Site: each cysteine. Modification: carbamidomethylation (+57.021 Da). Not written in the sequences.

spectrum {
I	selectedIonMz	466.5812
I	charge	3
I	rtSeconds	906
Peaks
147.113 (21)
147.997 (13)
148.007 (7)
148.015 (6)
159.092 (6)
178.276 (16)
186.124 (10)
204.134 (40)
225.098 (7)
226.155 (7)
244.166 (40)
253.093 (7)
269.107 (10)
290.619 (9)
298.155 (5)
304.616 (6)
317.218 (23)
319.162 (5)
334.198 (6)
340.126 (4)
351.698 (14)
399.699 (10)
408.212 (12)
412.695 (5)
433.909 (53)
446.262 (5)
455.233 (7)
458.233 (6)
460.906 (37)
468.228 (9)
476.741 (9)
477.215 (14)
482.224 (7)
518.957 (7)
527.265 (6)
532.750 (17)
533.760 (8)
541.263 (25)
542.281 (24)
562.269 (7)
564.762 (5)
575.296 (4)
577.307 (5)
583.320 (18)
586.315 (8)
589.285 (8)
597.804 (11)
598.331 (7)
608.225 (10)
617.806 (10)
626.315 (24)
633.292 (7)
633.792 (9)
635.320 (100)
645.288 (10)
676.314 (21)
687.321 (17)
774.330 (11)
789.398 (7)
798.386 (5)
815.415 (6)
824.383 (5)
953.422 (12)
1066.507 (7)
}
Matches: {"KWQRTDHELGK": "near certain"}
Modified residues: none
Chemical formula: C61H96N20O18
Explained intensity: 52%
Backbone bonds with an ion: 7 of 10
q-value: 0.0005
Protein match: Rac GTPase-activating protein 1 (RACGAP1, Q9H0H5)
Residues: 43-53
Order not fixed by the main ion series: Q3-D6
Assigned peaks:
147.113 y1
204.134 y2
317.218 y3
446.262 y4
583.320 y5
542.281 y9++
635.320 y10++
815.415 b6
408.212 b6++
476.741 b7++
541.263 b8++
597.804 b9++
626.315 b10++
186.124 y2-H2O
298.155 b2-NH3
798.386 b6-NH3
399.699 b6-NH3++
468.228 b7-NH3++
532.750 b8-NH3++
589.285 b9-NH3++
617.806 b10-NH3++
460.906 prec-NH3+++
225.098 int DH-CO
253.093 int DH
159.092 immonium W
Further peaks fit a co-eluting peptide: GTEYYDGK/2 at m/z 466.70, with y3 319.162, y4 482.224, y5 645.288, y6 774.330

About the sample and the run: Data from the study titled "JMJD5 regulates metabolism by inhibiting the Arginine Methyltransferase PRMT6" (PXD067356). The study's record names Homo sapiens and Mus musculus. Recorded for this sample: genotype: JMJD5 wild type. Digestion of the proteins employed trypsin. Mass spectrometer: Orbitrap Fusion Lumos. Fragmentation method: HCD.